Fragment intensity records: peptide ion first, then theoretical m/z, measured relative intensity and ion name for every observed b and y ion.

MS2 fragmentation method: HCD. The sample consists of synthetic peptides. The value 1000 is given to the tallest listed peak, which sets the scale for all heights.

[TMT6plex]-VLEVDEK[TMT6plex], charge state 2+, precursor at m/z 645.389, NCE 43
[329.239, 1000] (b(1))|[376.276, 760] (y(1))|[442.323, 490] (b(2))|[505.318, 790] (y(2))|[571.365, 840] (b(3))|
[620.345, 290] (y(3))|[670.434, 150] (b(4))|[719.414, 220] (y(4))|[785.461, 420] (b(5))|[848.456, 160] (y(5))|
[914.503, 150] (b(6))|[961.540, 300] (y(6))

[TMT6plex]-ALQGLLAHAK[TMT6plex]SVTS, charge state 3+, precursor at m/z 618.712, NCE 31
[414.291, 42] (b(2))|[479.780, 625] (y(7)++)|[515.298, 208] (y(8)++)|[517.321, 1000] (b(8)++)|[542.350, 42] (b(3))|
[552.840, 333] (b(9)++)|[571.840, 83] (y(9)++)|[599.371, 333] (b(4))|[712.456, 458] (b(5))|[750.456, 292] (y(5))|
[821.493, 375] (y(6))|[825.540, 208] (b(6))|[896.577, 375] (b(7))|[958.552, 208] (y(7))|[1029.589, 83] (y(8))

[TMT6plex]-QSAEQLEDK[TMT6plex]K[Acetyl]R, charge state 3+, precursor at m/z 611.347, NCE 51
[175.119, 1000] (y(1))|[345.224, 190] (y(2))|[351.745, 230] (y(3)++)|[358.229, 800] (b(1))|[409.258, 40] (y(4)++)|
[445.261, 970] (b(2))|[516.298, 660] (b(3))|[645.341, 610] (b(4))|[702.482, 120] (y(3))|[773.399, 230] (b(5))|
[817.509, 40] (y(4))|[886.483, 50] (b(6))|[1130.553, 50] (b(8))

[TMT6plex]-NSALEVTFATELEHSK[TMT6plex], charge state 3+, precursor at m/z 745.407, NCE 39
[300.687, 400] (y(3)++)|[344.213, 80] (b(1))|[365.208, 50] (y(4)++)|[376.276, 720] (y(1))|[421.750, 80] (y(5)++)|
[431.245, 80] (b(2))|[463.308, 1000] (y(2))|[502.282, 310] (b(3))|[536.795, 70] (y(7)++)|[572.314, 40] (y(8)++)|
[600.367, 680] (y(3))|[615.366, 460] (b(4))|[645.848, 30] (y(9)++)|[696.372, 30] (y(10)++)|[729.409, 370] (y(4))|
[744.409, 860] (b(5))|[842.493, 250] (y(5))|[843.477, 490] (b(6))|[944.525, 330] (b(7))|[971.536, 90] (y(6))|
[1072.584, 120] (y(7))|[1091.593, 50] (b(8))|[1143.621, 80] (y(8))|[1162.631, 80] (b(9))|[1263.678, 30] (b(10))|
[1391.737, 20] (y(10))|[1392.721, 50] (b(11))

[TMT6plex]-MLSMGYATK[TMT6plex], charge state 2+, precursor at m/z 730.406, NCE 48
[361.211, 1000] (b(1))|[376.276, 320] (y(1))|[474.295, 440] (b(2))|[477.323, 190] (y(2))|[548.361, 130] (y(3))|
[561.327, 450] (b(3))|[692.367, 110] (b(4))|[711.424, 30] (y(4))|[749.389, 230] (b(5))|[768.445, 60] (y(5))|
[899.486, 20] (y(6))|[912.452, 60] (b(6))|[986.518, 20] (y(7))

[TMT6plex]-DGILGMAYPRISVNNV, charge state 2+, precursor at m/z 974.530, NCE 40
[232.129, 40] (y(2))|[345.197, 640] (b(1))|[402.219, 1000] (b(2))|[515.303, 720] (b(3))|[628.387, 350] (b(4))|
[652.355, 100] (b(10)++)|[685.408, 490] (b(5))|[752.413, 30] (b(12)++)|[802.435, 30] (y(15)++)|[816.449, 410] (b(6))|
[858.969, 40] (b(14)++)|[887.486, 550] (b(7))|[898.510, 160] (y(8))|[915.990, 20] (b(15)++)|[1050.549, 300] (b(8))|
[1061.574, 70] (y(9))|[1132.611, 90] (y(10))|[1263.651, 40] (y(11))|[1320.673, 200] (y(12))|[1433.757, 140] (y(13))|
[1603.862, 190] (y(15))

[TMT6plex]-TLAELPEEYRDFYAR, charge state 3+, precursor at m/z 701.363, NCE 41
[175.119, 720] (y(1))|[246.156, 70] (y(2))|[331.218, 280] (b(1))|[409.219, 60] (y(3))|[414.212, 20] (y(6)++)|
[444.302, 330] (b(2))|[495.743, 280] (y(7)++)|[515.339, 520] (b(3))|[556.288, 490] (y(4))|[560.265, 110] (y(8)++)|
[644.382, 1000] (b(4))|[671.315, 170] (y(5))|[673.312, 120] (y(10)++)|[716.388, 20] (b(10)++)|[729.854, 160] (y(11)++)|
[757.466, 300] (b(5))|[773.901, 150] (b(11)++)|[794.376, 30] (y(12)++)|[829.894, 50] (y(13)++)|[847.435, 30] (b(12)++)|
[886.436, 60] (y(14)++)|[928.967, 40] (b(13)++)|[964.486, 30] (b(14)++)|[983.561, 50] (b(7))|[990.479, 20] (y(7))|
[1112.604, 30] (b(8))|[1119.522, 10] (y(8))|[1345.617, 40] (y(10))

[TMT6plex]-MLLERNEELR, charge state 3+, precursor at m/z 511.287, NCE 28
[175.119, 390] (y(1))|[288.203, 690] (y(2))|[361.211, 150] (b(1))|[408.720, 170] (y(6)++)|[417.246, 110] (y(3))|
[436.765, 100] (b(5)++)|[473.241, 20] (y(7)++)|[474.295, 350] (b(2))|[493.786, 70] (b(6)++)|[529.783, 20] (y(8)++)|
[546.288, 80] (y(4))|[558.308, 290] (b(7)++)|[586.325, 80] (y(9)++)|[587.379, 220] (b(3))|[622.829, 1000] (b(8)++)|
[660.331, 190] (y(5))|[679.371, 190] (b(9)++)|[716.421, 170] (b(4))|[1244.651, 20] (b(8))

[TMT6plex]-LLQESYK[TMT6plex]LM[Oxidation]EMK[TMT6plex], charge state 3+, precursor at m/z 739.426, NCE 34
[343.254, 477] (b(1))|[376.276, 261] (y(1))|[456.338, 273] (b(2))|[507.316, 205] (y(2))|[584.397, 136] (b(3))|
[627.372, 57] (y(6)++)|[636.359, 136] (y(3))|[660.900, 477] (b(7)++)|[708.903, 45] (y(7)++)|[713.440, 205] (b(4))|
[717.442, 1000] (b(8)++)|[752.419, 159] (y(8)++)|[783.394, 57] (y(4))|[790.960, 57] (b(9)++)|[800.472, 68] (b(5))|
[855.481, 91] (b(10)++)|[880.970, 91] (y(10)++)|[937.512, 182] (y(11)++)|[963.535, 45] (b(6))|[1320.793, 34] (b(7))

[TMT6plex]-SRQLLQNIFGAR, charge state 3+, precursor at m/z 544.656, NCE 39
[175.119, 610] (y(1))|[225.627, 12] (y(4)++)|[237.155, 134] (b(2)++)|[246.156, 30] (y(2))|[301.185, 104] (b(3)++)|
[303.178, 140] (y(3))|[317.202, 24] (b(1))|[357.727, 85] (b(4)++)|[414.269, 122] (b(5)++)|[450.246, 408] (y(4))|
[473.303, 91] (b(2))|[478.298, 317] (b(6)++)|[535.319, 1000] (b(7)++)|[563.330, 177] (y(5))|[591.861, 348] (b(8)++)|
[601.362, 18] (b(3))|[658.383, 18] (y(11)++)|[665.396, 146] (b(9)++)|[677.373, 293] (y(6))|[693.906, 262] (b(10)++)|
[714.446, 30] (b(4))|[729.425, 165] (b(11)++)|[805.432, 232] (y(7))|[827.530, 43] (b(5))|[918.516, 85] (y(8))|
[955.589, 24] (b(6))|[1031.600, 43] (y(9))|[1069.632, 61] (b(7))|[1159.658, 18] (y(10))

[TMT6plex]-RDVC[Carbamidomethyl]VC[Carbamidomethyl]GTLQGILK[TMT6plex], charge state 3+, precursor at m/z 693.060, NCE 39
[193.639, 10] (b(1)++)|[245.184, 10] (y(2)++)|[251.153, 160] (b(2)++)|[300.687, 30] (b(3)++)|[376.276, 1000] (y(1))|
[380.702, 170] (b(4)++)|[386.271, 60] (b(1))|[430.237, 60] (b(5)++)|[489.360, 990] (y(2))|[501.298, 100] (b(2))|
[510.252, 220] (b(6)++)|[538.763, 300] (b(7)++)|[589.286, 510] (b(8)++)|[600.367, 30] (b(3))|[602.444, 200] (y(3))|
[645.828, 200] (b(9)++)|[659.465, 820] (y(4))|[709.858, 210] (b(10)++)|[738.368, 170] (b(11)++)|[760.397, 30] (b(4))|
[787.524, 240] (y(5))|[794.910, 30] (b(12)++)|[851.453, 10] (b(13)++)|[859.466, 40] (b(5))|[900.608, 70] (y(6))|
[1001.656, 20] (y(7))|[1019.496, 10] (b(6))|[1058.677, 10] (y(8))|[1076.518, 40] (b(7))|[1177.566, 60] (b(8))|
[1290.650, 30] (b(9))|[1475.730, 10] (b(11))

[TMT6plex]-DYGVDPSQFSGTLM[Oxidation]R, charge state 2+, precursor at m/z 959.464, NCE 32
[175.119, 60] (y(1))|[345.197, 180] (b(1))|[508.260, 70] (b(2))|[565.282, 80] (b(3))|[664.350, 110] (b(4))|
[779.377, 1000] (b(5))|[963.462, 20] (b(7))|[1091.521, 40] (b(8))|[1139.551, 220] (y(10))|[1238.589, 20] (b(9))|
[1254.578, 20] (y(11))|[1325.621, 10] (b(10))|[1483.690, 10] (b(12))|[1573.732, 10] (y(14))